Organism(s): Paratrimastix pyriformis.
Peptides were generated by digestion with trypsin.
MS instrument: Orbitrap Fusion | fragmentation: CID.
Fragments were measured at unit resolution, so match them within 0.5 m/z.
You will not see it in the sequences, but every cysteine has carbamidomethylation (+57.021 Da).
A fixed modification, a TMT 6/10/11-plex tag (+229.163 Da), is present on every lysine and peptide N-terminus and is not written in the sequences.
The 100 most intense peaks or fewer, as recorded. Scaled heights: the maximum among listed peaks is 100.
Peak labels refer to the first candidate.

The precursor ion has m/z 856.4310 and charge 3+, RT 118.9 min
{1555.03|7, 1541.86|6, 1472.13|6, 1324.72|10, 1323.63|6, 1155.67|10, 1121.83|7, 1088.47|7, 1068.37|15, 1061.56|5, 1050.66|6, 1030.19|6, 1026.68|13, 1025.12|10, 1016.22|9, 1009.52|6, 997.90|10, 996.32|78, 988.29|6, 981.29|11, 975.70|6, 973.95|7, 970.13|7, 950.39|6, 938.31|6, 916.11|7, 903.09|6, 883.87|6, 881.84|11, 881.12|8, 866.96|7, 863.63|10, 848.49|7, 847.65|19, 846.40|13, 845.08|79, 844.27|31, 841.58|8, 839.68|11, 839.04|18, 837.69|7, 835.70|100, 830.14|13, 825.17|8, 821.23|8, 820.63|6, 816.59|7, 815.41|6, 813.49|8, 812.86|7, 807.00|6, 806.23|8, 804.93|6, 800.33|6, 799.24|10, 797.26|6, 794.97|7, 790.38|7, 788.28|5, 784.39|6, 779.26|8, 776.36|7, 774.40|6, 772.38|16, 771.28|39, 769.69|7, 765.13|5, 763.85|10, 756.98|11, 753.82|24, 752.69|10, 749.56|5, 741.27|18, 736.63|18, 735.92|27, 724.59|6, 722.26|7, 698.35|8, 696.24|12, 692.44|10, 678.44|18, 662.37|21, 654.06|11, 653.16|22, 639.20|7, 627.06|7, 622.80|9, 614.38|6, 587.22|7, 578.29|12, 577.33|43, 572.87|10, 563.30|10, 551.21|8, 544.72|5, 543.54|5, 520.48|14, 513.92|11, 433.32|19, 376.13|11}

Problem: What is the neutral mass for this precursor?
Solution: Subtract 1.00728 from the m/z and multiply the result by 3: 2566.271 Da.

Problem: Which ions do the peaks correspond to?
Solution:
376.13,y1
433.32,y2
513.92,y8++
520.48,y3
577.33,y4
578.29,y4 iso1
622.80,y10++
662.37,b9++
678.44,y5
735.92,b10++
771.28,b11++
835.70,b5
844.27,b12-H2O++
863.63,y7
866.96,y14++
881.84,b13++
996.32,b15++
1026.68,y8
1068.37,b17++
1323.63,b9
1541.86,b11

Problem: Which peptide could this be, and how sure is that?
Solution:
  AWQGYNCTLFAYGQTGSGK, 99%